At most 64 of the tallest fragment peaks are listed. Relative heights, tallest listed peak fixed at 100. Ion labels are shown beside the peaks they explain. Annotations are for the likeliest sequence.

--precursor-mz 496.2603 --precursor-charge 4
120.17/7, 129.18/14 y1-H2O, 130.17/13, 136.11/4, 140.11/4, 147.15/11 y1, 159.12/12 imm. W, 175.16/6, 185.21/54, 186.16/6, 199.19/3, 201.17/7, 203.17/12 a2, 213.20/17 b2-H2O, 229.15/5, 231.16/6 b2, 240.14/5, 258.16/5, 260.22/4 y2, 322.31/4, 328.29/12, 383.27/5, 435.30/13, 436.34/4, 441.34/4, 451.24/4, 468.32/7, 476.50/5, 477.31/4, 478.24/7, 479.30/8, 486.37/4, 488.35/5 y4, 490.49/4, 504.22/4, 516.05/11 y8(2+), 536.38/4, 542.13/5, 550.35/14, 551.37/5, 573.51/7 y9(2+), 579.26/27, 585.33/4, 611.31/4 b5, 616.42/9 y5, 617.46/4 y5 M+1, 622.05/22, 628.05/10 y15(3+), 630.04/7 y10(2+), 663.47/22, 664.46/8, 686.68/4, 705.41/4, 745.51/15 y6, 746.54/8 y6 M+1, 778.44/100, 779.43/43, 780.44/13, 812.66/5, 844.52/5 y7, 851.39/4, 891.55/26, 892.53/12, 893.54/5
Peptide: TEQDHIIDWVEKEVIK
How sure: 99%
Mods: none | Chemical formula: C89H140N22O29 | Calculated monoisotopic mass: 1981.0157 Da | Bond coverage: 12 of 15 | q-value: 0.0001

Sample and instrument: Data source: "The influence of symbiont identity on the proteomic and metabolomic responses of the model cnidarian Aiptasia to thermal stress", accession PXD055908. organism=Exaiptasia diaphana. Sample details: material: host tissue fraction (symbionts removed). The protease used was trypsin. Precursors were fragmented using HCD; instrument: Orbitrap Fusion Lumos. Fragment m/z values are accurate only to about 0.5.